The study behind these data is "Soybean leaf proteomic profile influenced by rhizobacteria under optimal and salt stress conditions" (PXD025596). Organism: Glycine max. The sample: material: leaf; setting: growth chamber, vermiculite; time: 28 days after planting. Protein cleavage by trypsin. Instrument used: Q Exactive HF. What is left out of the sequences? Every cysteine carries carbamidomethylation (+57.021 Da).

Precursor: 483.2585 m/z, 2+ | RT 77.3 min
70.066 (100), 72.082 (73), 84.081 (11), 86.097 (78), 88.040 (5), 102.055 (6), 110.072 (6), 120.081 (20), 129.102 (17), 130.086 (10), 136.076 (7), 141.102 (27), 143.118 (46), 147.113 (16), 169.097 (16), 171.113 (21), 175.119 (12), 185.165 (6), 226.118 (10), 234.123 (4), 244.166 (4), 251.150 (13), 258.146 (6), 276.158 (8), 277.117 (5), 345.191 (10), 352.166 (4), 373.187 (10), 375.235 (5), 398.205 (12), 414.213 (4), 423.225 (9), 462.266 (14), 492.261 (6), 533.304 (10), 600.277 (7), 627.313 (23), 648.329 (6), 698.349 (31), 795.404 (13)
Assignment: VAPAGFFEK 0.99
Modifications: none
Molecular formula: C47H68N10O12
Calculated monoisotopic mass: 964.5018 Da
Matched intensity: 71%
Measured neutral mass: 964.502 Da
Residues the ladder does not order: V1-A2, G5-F6
What each peak is: imm P (70.07) | imm V (72.08) | imm K-NH3 (84.08) | imm E (102.06) | imm F (120.08) | y1-H2O (129.10) | y1-NH3 (130.09) | int AP-CO (141.10) | a2 (143.12) | y1 (147.11) | int AP (169.10) | b2 (171.11) | int PAG (226.12) | y2-H2O (258.15) | y2 (276.16) | int FE (277.12) | int GFF (352.17) | int PAGF (373.19) | y7++ (398.21) | y3 (423.23) | y5 (627.31) | y6 (698.35) | y7 (795.40)